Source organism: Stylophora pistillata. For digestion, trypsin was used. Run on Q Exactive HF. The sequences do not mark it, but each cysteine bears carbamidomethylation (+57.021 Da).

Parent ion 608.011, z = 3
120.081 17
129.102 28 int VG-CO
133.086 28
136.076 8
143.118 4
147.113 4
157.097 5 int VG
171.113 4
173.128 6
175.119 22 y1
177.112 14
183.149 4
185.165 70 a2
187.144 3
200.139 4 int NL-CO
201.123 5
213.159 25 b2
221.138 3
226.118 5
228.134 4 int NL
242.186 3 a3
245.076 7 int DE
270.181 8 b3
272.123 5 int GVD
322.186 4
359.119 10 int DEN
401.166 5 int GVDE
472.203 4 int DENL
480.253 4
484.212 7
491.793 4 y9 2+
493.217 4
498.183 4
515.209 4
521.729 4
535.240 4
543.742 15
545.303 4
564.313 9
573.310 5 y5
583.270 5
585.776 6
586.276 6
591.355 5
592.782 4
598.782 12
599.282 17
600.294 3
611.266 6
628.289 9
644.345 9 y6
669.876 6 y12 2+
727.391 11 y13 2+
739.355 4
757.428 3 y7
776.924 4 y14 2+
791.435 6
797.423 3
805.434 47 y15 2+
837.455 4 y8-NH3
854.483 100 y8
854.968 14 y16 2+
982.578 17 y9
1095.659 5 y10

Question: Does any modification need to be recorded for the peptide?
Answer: None.

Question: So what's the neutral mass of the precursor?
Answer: Neutral mass = 3 × (m/z − 1.00728) = 1821.011 Da.

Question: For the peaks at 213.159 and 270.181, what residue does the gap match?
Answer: The spacing of 57.022 matches glycine (G), whose residue mass is 57.021.

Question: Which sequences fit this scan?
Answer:
- IVGVDENLKPLAGQVNR	99%

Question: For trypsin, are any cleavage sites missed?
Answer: The peptide contains none.